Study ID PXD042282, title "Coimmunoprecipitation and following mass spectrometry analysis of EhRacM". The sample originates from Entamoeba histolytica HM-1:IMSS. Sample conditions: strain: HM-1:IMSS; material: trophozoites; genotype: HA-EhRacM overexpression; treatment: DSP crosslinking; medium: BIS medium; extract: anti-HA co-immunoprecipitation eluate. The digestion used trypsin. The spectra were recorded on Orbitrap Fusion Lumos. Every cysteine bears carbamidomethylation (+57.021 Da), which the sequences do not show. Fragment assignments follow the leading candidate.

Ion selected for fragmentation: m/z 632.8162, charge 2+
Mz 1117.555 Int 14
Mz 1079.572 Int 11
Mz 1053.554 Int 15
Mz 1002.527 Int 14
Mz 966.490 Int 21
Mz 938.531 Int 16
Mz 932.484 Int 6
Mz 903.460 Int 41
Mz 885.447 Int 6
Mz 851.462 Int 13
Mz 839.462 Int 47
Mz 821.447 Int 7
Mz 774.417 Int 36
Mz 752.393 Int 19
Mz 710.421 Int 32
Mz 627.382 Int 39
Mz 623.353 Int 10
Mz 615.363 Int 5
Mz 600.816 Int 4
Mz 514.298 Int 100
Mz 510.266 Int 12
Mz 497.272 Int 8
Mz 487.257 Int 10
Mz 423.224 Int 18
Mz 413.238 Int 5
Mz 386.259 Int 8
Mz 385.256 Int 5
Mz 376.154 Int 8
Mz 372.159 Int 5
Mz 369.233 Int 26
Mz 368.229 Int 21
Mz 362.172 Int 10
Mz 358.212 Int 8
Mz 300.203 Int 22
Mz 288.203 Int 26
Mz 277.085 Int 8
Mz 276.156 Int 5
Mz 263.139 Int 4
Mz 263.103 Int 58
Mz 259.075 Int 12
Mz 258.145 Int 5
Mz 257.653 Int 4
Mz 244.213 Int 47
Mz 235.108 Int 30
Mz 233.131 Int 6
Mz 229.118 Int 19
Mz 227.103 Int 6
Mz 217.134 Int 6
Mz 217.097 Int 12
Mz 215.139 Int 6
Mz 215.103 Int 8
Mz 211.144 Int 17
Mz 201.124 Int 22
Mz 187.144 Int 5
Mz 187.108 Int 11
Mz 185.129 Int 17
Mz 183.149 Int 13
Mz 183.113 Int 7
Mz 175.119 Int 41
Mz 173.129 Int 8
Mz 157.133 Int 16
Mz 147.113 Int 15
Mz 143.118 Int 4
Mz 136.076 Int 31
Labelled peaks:
ion	m/z
y1	175.119
a2	235.108
b2	263.103
y2	288.203
b3	362.172
internal VEM(ox)	376.154
y4-NH3	497.272
y4	514.298
prec-CH4SO^2	600.816
y5	627.382
y6-CH4SO	710.421
y6	774.417
y7-CH4SO	839.462
y7-H2O	885.447
y7	903.460
y8-CH4SO	938.531
y8	1002.527
y9-CH4SO	1053.554
y9	1117.555
Putative peptide: FDVEM(ox)LPELR (confidence 0.99)
Mods: oxidation on M5; Formula: C56H89N13O18S; Calculated monoisotopic mass: 1263.6169 Da; Explained intensity: 50%; Bonds covered: 8 of 9; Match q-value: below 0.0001